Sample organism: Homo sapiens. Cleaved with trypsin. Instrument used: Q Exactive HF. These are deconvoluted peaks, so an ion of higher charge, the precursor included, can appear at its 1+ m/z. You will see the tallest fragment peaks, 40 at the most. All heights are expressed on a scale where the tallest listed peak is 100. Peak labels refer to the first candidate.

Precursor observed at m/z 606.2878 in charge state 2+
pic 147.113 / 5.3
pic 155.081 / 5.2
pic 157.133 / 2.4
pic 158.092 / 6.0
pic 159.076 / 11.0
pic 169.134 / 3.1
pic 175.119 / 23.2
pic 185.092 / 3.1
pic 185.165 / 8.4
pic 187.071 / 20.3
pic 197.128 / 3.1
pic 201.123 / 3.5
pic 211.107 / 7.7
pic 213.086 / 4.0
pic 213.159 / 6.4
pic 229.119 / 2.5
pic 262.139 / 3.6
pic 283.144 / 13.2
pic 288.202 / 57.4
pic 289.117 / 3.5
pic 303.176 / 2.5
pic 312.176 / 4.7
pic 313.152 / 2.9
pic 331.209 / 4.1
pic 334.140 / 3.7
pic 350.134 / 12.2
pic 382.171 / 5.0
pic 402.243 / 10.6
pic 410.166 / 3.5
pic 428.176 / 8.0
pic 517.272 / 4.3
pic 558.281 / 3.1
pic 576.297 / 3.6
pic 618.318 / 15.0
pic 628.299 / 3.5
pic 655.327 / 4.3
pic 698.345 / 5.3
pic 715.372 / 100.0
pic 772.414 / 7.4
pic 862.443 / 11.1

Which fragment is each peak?
175.119 -> y1 +R, 288.202 -> y2 +L, 618.318 -> y6, 715.372 -> y7 +P, 862.443 -> y8 +F, 187.071 -> b2 +GE, 350.134 -> b3 +Y, 158.092 -> y1-NH3, 698.345 -> y7-NH3, 159.076 -> a2, 155.081 -> PG internal, 201.123 -> DL-CO internal, 229.119 -> DL internal, 313.152 -> PGTG internal, 428.176 -> PGTGD internal

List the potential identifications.
- GEYFPGTGDLR | 0.98

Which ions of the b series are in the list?
b2 and b3.

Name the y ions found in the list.
y1, y2, y6, y7 and y8.

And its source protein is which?
Histone deacetylase 1 (HDAC1, Q13547), residues 202 to 212 (not unique: other genes encoding it, 1).